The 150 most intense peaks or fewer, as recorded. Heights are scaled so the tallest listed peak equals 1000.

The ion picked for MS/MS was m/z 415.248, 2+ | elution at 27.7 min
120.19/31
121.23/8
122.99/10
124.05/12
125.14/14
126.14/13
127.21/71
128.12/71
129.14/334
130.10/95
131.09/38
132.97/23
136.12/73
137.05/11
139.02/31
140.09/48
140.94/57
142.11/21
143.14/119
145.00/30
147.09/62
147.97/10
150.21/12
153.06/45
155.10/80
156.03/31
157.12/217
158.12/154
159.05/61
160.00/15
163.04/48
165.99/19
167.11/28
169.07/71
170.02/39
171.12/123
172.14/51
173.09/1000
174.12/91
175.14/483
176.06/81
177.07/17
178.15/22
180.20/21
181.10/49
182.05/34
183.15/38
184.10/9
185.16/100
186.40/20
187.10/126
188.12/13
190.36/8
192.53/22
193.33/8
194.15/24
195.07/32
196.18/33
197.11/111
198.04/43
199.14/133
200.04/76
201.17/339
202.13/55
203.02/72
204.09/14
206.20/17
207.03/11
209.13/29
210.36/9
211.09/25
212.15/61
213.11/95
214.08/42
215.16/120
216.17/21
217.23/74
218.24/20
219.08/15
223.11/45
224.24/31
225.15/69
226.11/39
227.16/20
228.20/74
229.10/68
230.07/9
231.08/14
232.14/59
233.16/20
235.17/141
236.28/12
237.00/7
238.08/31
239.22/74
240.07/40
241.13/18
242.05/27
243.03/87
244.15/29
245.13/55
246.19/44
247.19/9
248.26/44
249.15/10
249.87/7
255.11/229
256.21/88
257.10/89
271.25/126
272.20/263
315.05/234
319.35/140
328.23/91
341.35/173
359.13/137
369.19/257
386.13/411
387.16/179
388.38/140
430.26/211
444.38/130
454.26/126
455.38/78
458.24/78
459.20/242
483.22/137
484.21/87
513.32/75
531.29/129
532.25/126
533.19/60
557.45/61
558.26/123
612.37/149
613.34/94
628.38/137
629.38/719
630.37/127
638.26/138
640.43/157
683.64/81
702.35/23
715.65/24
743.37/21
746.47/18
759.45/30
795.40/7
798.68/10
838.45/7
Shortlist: {"TVAVGGGLR": "90%"}
Matched intensity: 30%
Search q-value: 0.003
Residues whose order the peaks leave open: T1-V2, G5-L8
Marked peaks: 173.09 is a(2) | 629.38 is y(7) | 175.14 is y(1) | 201.17 is b(2) | 272.20 is b(3) | 459.20 is y(5) | 157.12 is y(1)-H2O | 612.37 is y(7)-NH3 | 630.37 is y(7)+i | 558.26 is y(6) | 328.23 is y(3)-NH3 | 183.15 is b(2)-H2O

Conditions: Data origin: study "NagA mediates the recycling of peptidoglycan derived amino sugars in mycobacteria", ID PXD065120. The sample was prepared from Mycolicibacterium smegmatis. Sample details: material: whole cells; medium: Middlebrook 7H9; time: mid-exponential phase (OD600 0.8); genotype: nagA deletion mutant. The digest was prepared with trypsin. Acquisition was done on Orbitrap Fusion. Fragment masses are of low resolution, good to about 0.5 m/z.